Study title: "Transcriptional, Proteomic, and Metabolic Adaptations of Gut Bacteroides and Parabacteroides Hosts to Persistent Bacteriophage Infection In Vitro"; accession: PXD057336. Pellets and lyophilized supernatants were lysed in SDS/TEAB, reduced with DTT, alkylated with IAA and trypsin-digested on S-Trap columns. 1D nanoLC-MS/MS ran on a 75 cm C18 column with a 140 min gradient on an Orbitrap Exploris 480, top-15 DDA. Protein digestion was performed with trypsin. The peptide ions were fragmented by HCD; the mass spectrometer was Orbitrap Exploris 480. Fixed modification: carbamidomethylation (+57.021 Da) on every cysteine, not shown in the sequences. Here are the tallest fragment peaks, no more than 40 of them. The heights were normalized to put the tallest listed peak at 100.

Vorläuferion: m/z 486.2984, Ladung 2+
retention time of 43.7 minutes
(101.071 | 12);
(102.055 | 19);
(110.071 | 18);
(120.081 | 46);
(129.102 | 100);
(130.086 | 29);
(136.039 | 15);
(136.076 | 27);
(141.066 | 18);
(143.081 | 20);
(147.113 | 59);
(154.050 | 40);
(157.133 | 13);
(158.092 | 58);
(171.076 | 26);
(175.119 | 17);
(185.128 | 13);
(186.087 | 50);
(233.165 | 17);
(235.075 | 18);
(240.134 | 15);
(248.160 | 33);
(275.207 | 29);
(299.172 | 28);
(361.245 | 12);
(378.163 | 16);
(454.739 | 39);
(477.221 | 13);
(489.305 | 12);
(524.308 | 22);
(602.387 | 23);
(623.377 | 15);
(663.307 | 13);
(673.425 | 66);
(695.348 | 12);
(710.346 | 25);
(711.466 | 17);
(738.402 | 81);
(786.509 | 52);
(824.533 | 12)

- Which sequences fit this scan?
  NALALVDKK (prob. 99%)

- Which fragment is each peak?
  y1 = 147.113 | y2 = 275.207 | y4 = 489.305 | y5 = 602.387 | y6 = 673.425 | y7 = 786.509 | b2 = 186.087 | b3 = 299.172 | y1-H2O = 129.102 | y1-NH3 = 130.086 | a2 = 158.092
Apparently also in the isolation window: SM(ox)DVYITK, charge 2, m/z 486.74; its peaks: b2 = 235.075 | y2 = 248.160 | y3 = 361.245 | y4 = 524.308 | y5 = 623.377 | y6 = 738.402